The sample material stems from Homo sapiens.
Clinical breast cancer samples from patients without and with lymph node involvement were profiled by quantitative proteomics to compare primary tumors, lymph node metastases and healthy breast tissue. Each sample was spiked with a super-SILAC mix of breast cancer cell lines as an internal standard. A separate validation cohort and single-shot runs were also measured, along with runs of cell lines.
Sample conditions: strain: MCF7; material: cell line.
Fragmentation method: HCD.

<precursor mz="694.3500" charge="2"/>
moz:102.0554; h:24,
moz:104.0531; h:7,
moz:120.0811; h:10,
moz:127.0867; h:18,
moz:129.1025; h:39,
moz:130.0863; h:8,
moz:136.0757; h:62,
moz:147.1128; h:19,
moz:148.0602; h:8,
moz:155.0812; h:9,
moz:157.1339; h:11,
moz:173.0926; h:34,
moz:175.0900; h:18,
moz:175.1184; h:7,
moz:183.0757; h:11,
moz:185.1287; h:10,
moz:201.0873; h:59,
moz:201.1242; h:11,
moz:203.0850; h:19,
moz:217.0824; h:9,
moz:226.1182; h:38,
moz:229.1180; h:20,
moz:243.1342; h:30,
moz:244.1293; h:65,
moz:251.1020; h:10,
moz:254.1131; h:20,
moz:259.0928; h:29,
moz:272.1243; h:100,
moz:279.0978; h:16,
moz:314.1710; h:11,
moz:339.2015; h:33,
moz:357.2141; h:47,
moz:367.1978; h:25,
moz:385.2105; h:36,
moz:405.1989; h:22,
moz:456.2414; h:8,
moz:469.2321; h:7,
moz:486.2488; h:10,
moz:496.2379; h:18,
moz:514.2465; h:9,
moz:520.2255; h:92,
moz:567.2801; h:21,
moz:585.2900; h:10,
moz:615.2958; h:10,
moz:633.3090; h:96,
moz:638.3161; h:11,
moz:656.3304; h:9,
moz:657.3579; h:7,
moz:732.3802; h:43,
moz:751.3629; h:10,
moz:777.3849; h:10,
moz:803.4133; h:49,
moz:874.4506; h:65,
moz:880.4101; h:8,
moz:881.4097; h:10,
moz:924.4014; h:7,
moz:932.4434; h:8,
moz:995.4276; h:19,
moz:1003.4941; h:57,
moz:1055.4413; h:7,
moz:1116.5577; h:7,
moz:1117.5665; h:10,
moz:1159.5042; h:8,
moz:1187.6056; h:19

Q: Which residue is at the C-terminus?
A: Glutamate, symbol E.

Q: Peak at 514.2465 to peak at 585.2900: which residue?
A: With a residue mass of 71.0371, alanine (A) matches the gap of 71.0435.

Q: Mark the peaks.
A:
  272.1243 b3
  633.3090 y5
  520.2255 y4
  244.1293 a3
  874.4506 y8
  201.0873 b2
  1003.4941 y9
  803.4133 y7
  357.2141 a4
  732.3802 y6
  385.2105 b4
  173.0926 a2
  243.1342 LE internal
  259.0928 y2-H2O
  367.1978 b4-H2O
  102.0554 a1
  405.1989 y3
  567.2801 b6-H2O
  229.1180 LN(+0.98) internal
  254.1131 b3-H2O
  1187.6056 y11
  496.2379 b5-H2O
  183.0757 b2-H2O
  314.1710 ALE internal
  201.1242 LN(+0.98)-CO internal
  638.3161 b7-H2O
  157.1339 AL-CO internal
  615.2958 y5-H2O
  185.1287 AL internal
  585.2900 b6
  514.2465 b5
  656.3304 b7
  148.0602 y1

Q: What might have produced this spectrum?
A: EAALEAAVLN(+0.98)KEE
Confidence: almost certain, 99%